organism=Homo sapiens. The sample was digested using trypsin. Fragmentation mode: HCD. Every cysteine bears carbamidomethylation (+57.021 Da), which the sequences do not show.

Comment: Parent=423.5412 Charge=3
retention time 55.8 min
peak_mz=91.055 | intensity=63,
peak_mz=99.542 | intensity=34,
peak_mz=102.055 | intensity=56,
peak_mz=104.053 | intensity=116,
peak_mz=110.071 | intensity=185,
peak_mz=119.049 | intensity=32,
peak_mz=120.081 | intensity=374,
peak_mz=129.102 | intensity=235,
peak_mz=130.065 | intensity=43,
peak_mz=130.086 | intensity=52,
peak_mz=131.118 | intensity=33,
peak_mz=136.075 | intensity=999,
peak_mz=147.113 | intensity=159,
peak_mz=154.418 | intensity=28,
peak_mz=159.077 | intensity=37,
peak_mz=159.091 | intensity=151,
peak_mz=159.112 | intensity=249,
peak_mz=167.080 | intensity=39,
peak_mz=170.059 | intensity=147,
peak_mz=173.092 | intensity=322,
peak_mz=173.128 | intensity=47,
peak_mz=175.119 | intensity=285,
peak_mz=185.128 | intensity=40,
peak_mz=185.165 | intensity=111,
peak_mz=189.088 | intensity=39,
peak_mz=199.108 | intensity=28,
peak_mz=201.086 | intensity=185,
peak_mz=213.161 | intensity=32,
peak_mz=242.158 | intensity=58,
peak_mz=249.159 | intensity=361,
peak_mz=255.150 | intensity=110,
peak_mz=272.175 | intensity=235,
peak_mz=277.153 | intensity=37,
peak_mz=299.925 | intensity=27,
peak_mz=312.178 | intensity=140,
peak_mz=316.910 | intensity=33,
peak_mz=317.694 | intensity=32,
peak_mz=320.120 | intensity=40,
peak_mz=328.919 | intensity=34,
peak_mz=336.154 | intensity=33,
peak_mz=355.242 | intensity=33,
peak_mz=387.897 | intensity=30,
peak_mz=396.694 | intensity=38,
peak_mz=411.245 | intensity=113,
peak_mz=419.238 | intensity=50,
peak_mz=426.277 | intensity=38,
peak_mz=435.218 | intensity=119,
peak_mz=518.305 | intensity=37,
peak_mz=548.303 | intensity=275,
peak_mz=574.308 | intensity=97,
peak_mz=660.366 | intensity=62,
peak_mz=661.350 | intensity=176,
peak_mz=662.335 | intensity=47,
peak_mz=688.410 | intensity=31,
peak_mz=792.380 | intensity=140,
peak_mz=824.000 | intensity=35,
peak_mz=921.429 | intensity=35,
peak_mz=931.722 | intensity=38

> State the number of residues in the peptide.
Peptide length = 10 residues.

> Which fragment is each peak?
175.119 y1, 312.178 y2, 411.245 y3, 574.308 y4, 792.380 y6, 396.694 y6 2+, 921.429 y7, 277.153 b2, 249.159 a2, 173.092 int(AE-CO), 185.128 int(LA), 201.086 int(AE), 102.055 imm. E, 104.053 imm. M, 110.071 imm. H, 136.075 imm. Y

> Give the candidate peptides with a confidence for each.
YLAEMSYVHR (0.99)

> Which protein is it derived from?
Ephrin type-B receptor 4 (EPHB4, P54760), residues 730 to 739.

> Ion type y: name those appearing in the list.
y1, y2, y3, y4, y6 and y7.

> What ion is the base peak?
The signal at m/z 136.075 corresponds to imm. Y, namely the immonium ion of tyrosine.